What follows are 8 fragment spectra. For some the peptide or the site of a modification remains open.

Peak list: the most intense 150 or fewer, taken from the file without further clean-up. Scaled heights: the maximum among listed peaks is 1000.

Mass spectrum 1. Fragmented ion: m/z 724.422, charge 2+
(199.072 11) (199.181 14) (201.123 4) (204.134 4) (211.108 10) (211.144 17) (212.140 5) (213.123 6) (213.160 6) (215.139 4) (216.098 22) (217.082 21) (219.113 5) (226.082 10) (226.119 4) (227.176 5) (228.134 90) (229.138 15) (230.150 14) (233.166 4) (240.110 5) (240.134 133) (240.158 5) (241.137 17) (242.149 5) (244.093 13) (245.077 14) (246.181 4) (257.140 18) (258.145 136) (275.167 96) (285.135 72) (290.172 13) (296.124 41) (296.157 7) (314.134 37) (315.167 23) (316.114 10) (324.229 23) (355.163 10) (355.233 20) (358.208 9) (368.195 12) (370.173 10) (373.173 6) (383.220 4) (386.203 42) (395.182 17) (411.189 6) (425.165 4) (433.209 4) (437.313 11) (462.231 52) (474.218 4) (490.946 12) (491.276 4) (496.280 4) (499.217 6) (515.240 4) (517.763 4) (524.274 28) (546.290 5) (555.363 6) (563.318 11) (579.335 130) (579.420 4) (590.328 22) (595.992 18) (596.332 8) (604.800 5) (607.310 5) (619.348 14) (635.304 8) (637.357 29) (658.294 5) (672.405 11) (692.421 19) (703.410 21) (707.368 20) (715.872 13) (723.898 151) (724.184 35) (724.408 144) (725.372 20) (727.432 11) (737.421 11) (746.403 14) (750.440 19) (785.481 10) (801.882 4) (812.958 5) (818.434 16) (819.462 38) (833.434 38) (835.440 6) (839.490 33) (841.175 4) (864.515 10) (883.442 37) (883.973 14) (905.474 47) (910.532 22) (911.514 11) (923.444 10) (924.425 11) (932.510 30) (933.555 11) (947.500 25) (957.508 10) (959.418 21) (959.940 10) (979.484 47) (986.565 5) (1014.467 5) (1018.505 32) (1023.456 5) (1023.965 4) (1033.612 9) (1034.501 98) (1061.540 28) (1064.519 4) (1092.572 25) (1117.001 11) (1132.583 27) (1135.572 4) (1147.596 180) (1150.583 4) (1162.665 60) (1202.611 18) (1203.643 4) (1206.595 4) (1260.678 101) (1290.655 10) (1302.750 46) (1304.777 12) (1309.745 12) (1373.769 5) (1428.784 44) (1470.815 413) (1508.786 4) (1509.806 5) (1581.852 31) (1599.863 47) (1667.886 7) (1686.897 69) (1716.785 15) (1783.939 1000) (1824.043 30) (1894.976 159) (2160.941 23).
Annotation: none
Leading candidate: no confident match

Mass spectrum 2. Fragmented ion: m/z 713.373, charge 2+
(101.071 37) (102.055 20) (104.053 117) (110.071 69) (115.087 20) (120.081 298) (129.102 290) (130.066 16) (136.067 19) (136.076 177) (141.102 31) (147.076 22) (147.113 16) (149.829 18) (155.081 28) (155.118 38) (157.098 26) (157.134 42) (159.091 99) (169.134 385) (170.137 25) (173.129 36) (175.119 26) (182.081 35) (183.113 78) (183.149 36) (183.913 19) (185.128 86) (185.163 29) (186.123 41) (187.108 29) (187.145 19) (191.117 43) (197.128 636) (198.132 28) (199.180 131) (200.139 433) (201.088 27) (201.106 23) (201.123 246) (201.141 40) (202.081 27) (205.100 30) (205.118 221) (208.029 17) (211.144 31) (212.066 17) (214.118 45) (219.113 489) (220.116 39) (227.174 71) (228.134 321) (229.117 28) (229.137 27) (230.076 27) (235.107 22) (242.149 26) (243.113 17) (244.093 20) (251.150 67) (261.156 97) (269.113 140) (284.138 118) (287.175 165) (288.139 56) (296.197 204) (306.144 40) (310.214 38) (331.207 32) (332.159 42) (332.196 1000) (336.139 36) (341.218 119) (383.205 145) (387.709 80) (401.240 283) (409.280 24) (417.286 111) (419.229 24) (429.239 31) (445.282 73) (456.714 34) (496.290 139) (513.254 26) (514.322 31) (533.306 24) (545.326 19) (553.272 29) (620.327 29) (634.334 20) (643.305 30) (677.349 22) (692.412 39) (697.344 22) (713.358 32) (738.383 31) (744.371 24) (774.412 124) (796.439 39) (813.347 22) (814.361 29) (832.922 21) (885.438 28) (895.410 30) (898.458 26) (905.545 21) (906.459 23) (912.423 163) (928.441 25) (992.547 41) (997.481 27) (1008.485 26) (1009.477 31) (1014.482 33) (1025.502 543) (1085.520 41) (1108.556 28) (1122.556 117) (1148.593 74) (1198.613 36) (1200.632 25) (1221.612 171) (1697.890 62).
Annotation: none
Leading candidate: unknown

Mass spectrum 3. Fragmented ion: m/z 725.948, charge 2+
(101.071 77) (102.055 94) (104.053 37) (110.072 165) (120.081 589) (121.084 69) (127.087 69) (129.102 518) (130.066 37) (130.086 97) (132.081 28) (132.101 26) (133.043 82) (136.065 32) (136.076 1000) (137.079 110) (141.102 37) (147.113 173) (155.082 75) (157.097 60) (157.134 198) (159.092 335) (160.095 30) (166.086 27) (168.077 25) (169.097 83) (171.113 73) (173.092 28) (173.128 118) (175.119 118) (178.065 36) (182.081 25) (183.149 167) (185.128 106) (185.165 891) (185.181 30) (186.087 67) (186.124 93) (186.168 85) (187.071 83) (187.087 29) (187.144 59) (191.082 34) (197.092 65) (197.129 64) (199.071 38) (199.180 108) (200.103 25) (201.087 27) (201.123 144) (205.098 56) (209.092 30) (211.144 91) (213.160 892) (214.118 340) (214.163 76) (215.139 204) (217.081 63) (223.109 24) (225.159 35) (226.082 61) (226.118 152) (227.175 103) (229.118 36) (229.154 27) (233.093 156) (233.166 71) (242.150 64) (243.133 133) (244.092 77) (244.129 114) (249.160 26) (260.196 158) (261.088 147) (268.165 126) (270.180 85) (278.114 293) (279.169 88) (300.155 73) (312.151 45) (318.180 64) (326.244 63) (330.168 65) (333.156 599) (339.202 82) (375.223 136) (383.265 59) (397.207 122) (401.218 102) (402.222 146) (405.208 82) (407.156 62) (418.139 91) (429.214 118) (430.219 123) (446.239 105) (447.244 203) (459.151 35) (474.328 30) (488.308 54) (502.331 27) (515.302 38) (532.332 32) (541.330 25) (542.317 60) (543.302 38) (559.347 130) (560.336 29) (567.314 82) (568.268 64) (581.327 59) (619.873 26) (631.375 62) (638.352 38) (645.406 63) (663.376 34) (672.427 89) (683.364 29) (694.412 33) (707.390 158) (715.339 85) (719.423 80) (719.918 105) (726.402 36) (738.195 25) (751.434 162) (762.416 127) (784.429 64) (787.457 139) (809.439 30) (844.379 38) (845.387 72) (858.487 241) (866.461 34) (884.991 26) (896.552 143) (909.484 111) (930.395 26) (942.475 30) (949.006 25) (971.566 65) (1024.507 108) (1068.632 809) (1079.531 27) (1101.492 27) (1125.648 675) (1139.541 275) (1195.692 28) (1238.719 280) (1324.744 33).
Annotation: none
Leading candidate: none found

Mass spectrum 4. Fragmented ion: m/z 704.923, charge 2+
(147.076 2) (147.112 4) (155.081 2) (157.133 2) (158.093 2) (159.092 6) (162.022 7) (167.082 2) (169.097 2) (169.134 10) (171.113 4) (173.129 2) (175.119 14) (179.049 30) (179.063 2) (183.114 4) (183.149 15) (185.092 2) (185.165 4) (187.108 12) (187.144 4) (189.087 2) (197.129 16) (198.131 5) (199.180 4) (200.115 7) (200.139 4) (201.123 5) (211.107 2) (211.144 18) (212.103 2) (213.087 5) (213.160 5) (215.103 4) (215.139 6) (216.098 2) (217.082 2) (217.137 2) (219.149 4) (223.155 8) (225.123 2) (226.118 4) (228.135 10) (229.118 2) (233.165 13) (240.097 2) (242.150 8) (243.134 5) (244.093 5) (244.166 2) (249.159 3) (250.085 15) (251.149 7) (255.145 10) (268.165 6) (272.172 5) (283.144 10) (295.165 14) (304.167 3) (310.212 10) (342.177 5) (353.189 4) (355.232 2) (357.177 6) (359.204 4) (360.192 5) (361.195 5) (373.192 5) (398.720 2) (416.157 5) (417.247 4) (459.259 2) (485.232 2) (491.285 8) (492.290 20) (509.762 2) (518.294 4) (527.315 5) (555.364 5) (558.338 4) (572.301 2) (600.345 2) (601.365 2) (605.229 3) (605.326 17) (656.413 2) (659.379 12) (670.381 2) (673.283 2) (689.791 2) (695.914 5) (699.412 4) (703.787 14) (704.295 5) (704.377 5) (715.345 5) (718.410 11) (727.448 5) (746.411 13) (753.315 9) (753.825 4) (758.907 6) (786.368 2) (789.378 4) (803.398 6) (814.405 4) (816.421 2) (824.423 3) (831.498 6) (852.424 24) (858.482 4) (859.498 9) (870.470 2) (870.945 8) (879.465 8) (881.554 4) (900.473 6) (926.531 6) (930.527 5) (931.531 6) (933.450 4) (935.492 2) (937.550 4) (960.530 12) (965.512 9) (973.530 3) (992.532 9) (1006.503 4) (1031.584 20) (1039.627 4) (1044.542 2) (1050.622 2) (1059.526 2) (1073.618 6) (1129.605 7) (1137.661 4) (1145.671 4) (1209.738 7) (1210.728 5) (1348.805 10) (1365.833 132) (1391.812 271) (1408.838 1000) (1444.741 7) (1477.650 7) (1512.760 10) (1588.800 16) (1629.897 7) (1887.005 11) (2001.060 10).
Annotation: none
Leading candidate: no reliable match

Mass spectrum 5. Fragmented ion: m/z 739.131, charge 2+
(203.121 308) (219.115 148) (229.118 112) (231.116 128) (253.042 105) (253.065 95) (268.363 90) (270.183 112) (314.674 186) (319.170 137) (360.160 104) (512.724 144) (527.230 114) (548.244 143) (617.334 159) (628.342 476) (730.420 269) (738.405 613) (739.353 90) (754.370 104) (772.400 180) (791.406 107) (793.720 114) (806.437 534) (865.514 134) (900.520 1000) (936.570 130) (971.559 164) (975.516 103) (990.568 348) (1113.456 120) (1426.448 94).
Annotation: none
Leading candidate: no peptide assigned

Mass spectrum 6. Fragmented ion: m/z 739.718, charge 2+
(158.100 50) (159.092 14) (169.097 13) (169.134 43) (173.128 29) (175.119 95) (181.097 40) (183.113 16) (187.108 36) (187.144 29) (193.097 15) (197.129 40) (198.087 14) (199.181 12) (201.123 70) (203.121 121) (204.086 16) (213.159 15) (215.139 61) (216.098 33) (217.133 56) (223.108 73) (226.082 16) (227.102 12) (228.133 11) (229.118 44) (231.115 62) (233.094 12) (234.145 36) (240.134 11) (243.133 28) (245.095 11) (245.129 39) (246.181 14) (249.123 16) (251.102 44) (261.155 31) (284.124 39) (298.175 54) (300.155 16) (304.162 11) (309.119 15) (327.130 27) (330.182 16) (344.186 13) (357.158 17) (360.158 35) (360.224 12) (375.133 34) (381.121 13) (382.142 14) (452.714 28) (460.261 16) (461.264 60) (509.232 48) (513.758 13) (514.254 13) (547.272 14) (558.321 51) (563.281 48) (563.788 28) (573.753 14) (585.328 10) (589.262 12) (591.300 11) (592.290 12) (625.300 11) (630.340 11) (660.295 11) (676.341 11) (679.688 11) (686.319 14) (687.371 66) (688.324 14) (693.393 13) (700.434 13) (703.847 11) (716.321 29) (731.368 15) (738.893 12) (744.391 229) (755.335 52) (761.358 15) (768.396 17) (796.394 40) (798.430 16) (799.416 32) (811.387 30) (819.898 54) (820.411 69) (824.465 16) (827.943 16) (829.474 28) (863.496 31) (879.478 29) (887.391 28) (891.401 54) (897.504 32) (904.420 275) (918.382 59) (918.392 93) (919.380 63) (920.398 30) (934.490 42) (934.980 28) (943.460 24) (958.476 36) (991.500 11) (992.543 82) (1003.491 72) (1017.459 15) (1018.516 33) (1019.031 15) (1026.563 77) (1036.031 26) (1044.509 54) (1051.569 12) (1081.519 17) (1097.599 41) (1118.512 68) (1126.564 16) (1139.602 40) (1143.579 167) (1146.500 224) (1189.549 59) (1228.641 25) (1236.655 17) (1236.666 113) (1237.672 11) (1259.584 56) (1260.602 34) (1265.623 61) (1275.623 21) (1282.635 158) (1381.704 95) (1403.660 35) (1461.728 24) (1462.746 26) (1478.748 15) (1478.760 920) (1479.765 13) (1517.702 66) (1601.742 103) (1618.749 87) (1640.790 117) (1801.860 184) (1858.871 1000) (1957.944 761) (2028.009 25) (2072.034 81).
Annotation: none
Leading candidate: no reliable match

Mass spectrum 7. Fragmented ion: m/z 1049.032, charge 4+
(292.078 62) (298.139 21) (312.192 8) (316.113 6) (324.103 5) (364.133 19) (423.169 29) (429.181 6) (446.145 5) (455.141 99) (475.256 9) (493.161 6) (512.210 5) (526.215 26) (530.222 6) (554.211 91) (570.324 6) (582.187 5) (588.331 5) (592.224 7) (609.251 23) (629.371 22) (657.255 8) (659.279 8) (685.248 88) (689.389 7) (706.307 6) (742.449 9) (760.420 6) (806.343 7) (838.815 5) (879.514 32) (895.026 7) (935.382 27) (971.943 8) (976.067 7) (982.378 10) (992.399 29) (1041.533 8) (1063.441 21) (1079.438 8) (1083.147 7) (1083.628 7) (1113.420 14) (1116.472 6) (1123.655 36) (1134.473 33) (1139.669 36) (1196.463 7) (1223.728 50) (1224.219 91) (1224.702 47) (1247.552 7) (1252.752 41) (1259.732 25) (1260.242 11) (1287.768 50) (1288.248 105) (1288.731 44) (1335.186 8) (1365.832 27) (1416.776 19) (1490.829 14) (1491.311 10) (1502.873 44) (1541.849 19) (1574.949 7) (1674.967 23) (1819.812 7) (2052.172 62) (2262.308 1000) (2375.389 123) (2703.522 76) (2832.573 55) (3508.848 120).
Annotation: y6 at 629.371, y7 at 742.449, y8 at 879.514, y10 at 1139.669, y11 at 1252.752, y12 at 1365.832, y15 at 1674.967, y17++ at 976.067, y18 at 2052.172, y20 at 2262.308, y21 at 2375.389, y22++ at 1223.728, y25 at 2703.522, y26 at 2832.573, y32 at 3508.848, b2 at 292.078, b3 at 455.141, b4 at 554.211, b5 at 685.248, b8 at 982.378, b9 at 1113.420, b10-H2O at 1196.463, a4 at 526.215, a5 at 657.255, int. PEA at 298.139, int. PIT at 312.192, int. EEG at 316.113, int. C(+57.02)Y at 324.103, int. C(+57.02)YV at 423.169, int. MPEA at 429.181, int. PITY at 475.256, int. PITYLT at 689.389, y22++ iso1 at 1224.219
Leading candidate: MC(+57.02)YVMPEAMTFEEGAAIPITYLTAHLILFHLGNLGLR - very strong, 99%
Elemental formula: C192H298N46O51S4; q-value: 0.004; Species: Nematostella vectensis; Order taken from the database: M1-C2, P6-A8, T10-F11, E13-A15, P18-I19, Y21-L22, T23-H25, L28-F29, G32-R37

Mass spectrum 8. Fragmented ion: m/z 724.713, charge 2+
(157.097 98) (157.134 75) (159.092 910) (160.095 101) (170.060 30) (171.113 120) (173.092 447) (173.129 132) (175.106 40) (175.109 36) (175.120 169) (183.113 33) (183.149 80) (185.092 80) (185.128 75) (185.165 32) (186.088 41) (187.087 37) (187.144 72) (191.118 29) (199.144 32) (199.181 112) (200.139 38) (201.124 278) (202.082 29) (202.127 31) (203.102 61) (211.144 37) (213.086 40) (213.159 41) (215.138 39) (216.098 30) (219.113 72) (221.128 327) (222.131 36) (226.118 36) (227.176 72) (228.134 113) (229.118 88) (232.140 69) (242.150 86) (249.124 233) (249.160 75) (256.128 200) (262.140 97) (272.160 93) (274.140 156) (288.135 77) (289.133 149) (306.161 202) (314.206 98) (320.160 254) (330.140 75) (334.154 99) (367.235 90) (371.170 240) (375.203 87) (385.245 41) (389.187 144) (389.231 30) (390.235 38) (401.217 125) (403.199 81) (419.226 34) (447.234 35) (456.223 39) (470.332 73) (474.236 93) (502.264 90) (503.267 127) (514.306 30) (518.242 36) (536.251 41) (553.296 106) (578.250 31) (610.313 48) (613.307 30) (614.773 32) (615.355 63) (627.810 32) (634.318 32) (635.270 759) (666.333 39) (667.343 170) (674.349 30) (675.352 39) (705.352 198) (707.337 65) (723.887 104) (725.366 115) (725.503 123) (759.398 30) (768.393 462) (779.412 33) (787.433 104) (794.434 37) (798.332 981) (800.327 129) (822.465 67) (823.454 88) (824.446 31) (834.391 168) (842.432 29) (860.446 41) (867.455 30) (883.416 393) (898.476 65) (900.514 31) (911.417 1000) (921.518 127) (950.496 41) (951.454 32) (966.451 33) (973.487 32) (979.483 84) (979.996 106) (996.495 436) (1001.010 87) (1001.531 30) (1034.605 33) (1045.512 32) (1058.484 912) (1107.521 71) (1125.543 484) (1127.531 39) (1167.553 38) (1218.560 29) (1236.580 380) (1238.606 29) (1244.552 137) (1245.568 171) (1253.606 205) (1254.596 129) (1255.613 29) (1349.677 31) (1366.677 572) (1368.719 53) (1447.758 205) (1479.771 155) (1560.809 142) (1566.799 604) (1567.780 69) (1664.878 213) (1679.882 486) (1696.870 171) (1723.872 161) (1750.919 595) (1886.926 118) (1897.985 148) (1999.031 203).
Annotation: none
Leading candidate: unidentified

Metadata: The sample was obtained from Nematostella vectensis. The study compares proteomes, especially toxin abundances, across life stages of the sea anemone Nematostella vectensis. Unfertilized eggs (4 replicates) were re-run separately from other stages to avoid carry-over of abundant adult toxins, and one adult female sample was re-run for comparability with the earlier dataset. The digest was prepared with trypsin. Acquired on Q Exactive. Fragment peaks have been charge-reduced to 1+ wherever their charge could be determined.